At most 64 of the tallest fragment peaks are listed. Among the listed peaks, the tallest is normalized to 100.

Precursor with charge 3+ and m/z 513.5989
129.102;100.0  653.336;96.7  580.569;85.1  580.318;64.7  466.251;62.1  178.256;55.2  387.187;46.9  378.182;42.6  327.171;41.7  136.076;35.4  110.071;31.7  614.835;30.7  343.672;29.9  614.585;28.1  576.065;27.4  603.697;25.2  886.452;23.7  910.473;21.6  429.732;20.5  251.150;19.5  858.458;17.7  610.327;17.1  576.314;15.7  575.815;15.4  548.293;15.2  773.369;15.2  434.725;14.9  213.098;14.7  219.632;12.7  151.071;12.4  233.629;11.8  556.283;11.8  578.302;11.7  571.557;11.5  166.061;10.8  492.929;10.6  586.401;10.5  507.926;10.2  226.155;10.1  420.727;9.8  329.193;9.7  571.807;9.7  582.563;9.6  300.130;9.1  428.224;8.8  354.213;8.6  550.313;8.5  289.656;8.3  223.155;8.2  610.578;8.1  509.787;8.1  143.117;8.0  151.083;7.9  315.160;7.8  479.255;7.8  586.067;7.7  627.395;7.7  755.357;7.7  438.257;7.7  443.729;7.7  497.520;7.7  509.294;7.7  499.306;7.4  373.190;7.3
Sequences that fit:
  RTAHYGSLPQKSHG	confident, 99%
Mods: none
Chemical formula: C66H103N23O20
Calculated mass: 1537.7750 Da
Precursor error: -0.1 ppm
Matched intensity: 45%
Backbone bonds with an ion: 10 of 13
Taxon: Homo sapiens
Observed mass: 1537.775 Da
Order not shown by the fragments: R1-A3, H13-G14
Fragment assignments: 653.336 y6 | 466.251 b4 | 387.187 b7^2+ | 378.182 b7-H2O^2+ | 327.171 y6^2+ | 136.076 immonium Y | 110.071 immonium H | 343.672 b6^2+ | 886.452 b8 | 910.473 y9 | 858.458 a8 | 773.369 b7 | 434.725 b8-H2O^2+ | 213.098 y2 | 233.629 b4^2+ | 556.283 y5 | 578.302 int. PQKSH | 507.926 precursor-NH3^3+ | 329.193 b3 | 300.130 y3 | 428.224 y4 | 354.213 int. PQK | 315.160 b5^2+ | 755.357 b7-H2O | 438.257 a4 | 443.729 b8^2+

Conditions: The specimen is from Homo sapiens. Tissue lysed in CHAPS buffer; HLA-I (W6/32) and HLA-II (Tü39/L243) immunoaffinity purification, TFA elution, ultrafiltration; some ZipTip C18 desalted, others direct injection; label-free DDA on Orbitrap Fusion Lumos. Protease digestion: not performed. Setup: Orbitrap Fusion Lumos, HCD.